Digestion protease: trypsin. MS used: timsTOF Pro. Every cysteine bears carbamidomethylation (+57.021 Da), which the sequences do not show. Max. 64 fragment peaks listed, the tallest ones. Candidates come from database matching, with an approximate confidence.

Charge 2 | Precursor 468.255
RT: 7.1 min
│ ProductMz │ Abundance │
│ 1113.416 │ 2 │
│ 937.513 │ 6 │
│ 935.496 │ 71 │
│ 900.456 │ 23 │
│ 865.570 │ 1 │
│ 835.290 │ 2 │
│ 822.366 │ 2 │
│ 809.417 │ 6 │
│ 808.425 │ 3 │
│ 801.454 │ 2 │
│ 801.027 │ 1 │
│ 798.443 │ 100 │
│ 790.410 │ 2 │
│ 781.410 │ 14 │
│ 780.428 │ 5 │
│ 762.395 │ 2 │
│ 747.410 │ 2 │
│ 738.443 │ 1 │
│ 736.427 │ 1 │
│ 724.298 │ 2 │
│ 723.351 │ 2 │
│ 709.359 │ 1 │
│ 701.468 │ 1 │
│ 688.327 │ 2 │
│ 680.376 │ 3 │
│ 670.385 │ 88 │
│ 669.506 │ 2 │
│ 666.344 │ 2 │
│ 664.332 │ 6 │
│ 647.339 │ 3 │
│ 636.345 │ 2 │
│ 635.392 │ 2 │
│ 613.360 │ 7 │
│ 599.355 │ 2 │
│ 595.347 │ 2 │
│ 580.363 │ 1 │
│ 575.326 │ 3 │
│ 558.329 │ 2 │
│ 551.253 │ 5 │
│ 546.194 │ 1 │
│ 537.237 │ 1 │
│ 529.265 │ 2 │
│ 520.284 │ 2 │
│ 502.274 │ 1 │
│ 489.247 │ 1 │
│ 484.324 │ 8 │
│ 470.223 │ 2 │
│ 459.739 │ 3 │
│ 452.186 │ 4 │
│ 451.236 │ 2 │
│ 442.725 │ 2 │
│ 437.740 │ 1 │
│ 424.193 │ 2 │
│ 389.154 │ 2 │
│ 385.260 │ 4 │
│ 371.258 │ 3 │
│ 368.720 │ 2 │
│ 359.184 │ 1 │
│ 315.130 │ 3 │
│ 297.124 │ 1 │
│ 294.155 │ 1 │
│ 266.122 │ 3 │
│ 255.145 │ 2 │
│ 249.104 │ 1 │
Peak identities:
mz,ion
255.145,y2-NH3+
266.122,b2+
315.130,internal-QGE
385.260,y3+
424.193,a4+
452.186,b4+
459.739,precursor-NH3++
484.324,y4+
551.253,b5+
595.347,y5-H2O+
613.360,y5+
636.345,a6+
664.332,b6+
670.385,y6+
780.428,y7-H2O+
781.410,y7-NH3+
798.443,y7+
935.496,precursor+
Best hit: HQGEVLPR
Certainty: 0.99
Calculated monoisotopic mass: 934.4985 Da
Matched intensity: 74%
Bond coverage: 6 of 7
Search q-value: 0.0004
Precursor neutral mass: 934.495 Da